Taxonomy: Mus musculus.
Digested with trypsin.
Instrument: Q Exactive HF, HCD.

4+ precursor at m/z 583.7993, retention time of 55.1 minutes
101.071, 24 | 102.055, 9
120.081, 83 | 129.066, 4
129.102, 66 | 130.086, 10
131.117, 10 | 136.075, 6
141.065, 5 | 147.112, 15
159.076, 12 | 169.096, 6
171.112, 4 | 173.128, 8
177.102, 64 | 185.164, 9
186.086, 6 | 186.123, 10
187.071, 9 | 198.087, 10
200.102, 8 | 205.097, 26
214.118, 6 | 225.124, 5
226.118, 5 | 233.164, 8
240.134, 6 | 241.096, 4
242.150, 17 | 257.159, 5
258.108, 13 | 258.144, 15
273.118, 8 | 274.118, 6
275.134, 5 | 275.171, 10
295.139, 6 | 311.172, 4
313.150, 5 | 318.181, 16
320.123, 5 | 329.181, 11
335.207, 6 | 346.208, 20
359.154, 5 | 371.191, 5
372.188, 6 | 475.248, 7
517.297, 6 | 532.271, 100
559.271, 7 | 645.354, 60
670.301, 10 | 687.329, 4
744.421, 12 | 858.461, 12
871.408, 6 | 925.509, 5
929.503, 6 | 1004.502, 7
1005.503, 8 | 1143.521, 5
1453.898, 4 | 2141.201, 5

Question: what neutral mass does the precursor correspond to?
It comes to 2331.168 Da, via (m/z − 1.00728) × 4.

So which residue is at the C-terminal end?
Lysine, symbol K.

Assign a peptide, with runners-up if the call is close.
GFIQSLKDDPSQSANVLGEAQK
Chance of being right: 99%

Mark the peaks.
| m/z | ion |
|---|---|
| 101.07 | imm(Q) |
| 102.06 | imm(E) |
| 120.08 | imm(F) |
| 129.10 | y1-H2O |
| 130.09 | y1-NH3 |
| 141.07 | internal-SA-H2O |
| 147.11 | y1 |
| 159.08 | internal-SA |
| 171.11 | internal-LG |
| 177.10 | a2 |
| 186.09 | internal-AN |
| 186.12 | internal-NV-CO |
| 187.07 | internal-GE |
| 200.10 | internal-AQ |
| 205.10 | b2 |
| 214.12 | internal-NV |
| 242.15 | internal-IQ |
| 257.16 | y2-H2O |
| 258.11 | internal-GEA |
| 258.14 | y2-NH3 |
| 273.12 | internal-SAN |
| 275.17 | y2 |
| 295.14 | internal-PSQ-H2O |
| 313.15 | internal-PSQ |
| 318.18 | b3 |
| 329.18 | y3-NH3 |
| 346.21 | y3 |
| 359.15 | internal-KDD |
| 371.19 | internal-LGEA |
| 372.19 | internal-SANV |
| 475.25 | y4 |
| 532.27 | y5 |
| 645.35 | y6 |
| 744.42 | y7 |
| 858.46 | y8 |
| 929.50 | y9 |
| 1004.50 | b9 |
| 1005.50 | b9 isotope |

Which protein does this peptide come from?
Immunoglobulin G-binding protein A (spa, P38507, Staphylococcus aureus), residues 63 to 84.

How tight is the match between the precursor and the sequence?
The theoretical value, m/z 583.7999, yields a relative error of -1.1 ppm.

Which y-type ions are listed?
y1, y2, y3, y4, y5, y6, y7, y8 and y9.